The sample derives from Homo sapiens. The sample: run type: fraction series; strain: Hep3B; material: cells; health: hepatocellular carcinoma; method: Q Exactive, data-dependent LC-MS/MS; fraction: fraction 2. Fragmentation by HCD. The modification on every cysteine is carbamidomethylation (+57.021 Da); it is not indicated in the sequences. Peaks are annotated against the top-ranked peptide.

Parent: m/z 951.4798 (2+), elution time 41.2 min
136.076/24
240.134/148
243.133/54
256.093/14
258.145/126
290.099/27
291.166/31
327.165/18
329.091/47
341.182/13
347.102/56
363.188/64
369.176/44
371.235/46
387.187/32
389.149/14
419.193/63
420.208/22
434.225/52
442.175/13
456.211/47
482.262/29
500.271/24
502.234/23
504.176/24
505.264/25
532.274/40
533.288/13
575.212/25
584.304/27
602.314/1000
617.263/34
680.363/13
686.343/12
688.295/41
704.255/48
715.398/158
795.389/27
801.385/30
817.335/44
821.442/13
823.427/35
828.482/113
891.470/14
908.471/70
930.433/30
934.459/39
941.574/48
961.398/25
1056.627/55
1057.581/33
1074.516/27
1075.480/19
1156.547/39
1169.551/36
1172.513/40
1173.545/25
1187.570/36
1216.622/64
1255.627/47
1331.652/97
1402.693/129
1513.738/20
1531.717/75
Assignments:
  363.188 y3
  434.225 y4
  505.264 y5
  602.314 y6
  715.398 y7
  828.482 y8
  941.574 y9
  1216.622 y11
  1331.652 y12
  1402.693 y13
  1531.717 y14
  258.145 b3
  371.235 b4
  500.271 b5
  686.343 b7
  961.398 b9
  1187.570 b11
  584.304 y6-H2O
  1513.738 y14-H2O
  240.134 b3-H2O
  482.262 b5-H2O
  1169.551 b11-H2O
  243.133 internal LE
  327.165 internal PAAS
  347.102 internal ADC
  389.149 internal CDI
  456.211 internal PAASE
  502.234 internal CDIL
  504.176 internal DCDI
Suggested sequence: GSILEADCDILIPAASEK, probability 99%
Mods: only the fixed ones
Formula: C81H136N20O30S
Error: -0.1 ppm
Matched intensity: 70%
Cleavages seen: 12 of 17
Protein: Glutamate dehydrogenase 1, mitochondrial (GLUD1, P00367)
Organism: Homo sapiens
Measured neutral mass: 1900.945 Da
Order not shown by the fragments: G1-I3, C8-D9, S16-K18